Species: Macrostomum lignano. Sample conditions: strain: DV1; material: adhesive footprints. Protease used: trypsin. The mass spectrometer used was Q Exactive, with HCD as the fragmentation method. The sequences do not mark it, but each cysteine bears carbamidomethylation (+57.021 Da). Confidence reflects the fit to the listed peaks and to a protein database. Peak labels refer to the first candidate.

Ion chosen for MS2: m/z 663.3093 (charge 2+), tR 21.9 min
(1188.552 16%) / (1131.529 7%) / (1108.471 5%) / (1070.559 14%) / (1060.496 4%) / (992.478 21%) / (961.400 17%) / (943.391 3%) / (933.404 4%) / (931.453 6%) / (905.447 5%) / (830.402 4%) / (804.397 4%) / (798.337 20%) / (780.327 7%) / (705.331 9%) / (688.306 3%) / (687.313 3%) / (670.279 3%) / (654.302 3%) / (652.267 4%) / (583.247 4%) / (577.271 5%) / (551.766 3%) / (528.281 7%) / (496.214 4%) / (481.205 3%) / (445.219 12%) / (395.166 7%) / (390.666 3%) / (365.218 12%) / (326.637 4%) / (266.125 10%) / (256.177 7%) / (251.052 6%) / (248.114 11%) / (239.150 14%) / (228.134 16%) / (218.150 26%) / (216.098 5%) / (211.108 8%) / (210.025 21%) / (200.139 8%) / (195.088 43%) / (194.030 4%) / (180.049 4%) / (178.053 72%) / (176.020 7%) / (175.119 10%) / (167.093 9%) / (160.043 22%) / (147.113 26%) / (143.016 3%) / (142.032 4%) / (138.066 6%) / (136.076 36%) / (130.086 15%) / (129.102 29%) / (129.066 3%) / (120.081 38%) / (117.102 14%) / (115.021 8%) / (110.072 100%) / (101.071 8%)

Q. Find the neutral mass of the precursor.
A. It comes to 1324.604 Da, via (m/z − 1.00728) × 2.

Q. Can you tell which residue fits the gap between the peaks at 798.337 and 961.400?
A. The residue matching the gap of 163.063 is tyrosine (Y), residue mass 163.063.

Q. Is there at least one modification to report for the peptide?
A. No, none to report.

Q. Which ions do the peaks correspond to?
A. 147.113 = y1 +K, 218.150 = y2 +A, 365.218 = y3 +F, 528.281 = y4 +Y, 830.402 = y7 +SSQ, 931.453 = y8 +T, 1060.496 = y9 +E, 1131.529 = y10 +A, 1188.552 = y11 +G, 195.088 = b2 +HG, 266.125 = b3 +A, 395.166 = b4 +E, 496.214 = b5 +T, 583.247 = b6 +S, 670.279 = b7 +S, 798.337 = b8 +Q, 961.400 = b9 +Y, 481.205 = b9^2, 1108.471 = b10 +F, 129.102 = y1-H2O, 130.086 = y1-NH3, 200.139 = y2-H2O, 248.114 = b3-H2O, 652.267 = b7-H2O, 326.637 = b7-H2O^2, 780.327 = b8-H2O, 390.666 = b8-H2O^2, 943.391 = b9-H2O, 167.093 = a2, 933.404 = a9, 654.302 = parent-H2O^2, 129.066 = int GA, 216.098 = int SQ, 101.071 = Imm-Q, 110.072 = Imm-H, 120.081 = Imm-F, 136.076 = Imm-Y

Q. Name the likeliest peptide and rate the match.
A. HGAETSSQYFAK (confidence 99%)

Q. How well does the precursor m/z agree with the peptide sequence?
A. By calculation the m/z is 663.3097, which means an error of -0.6 ppm.

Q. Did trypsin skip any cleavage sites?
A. It has none.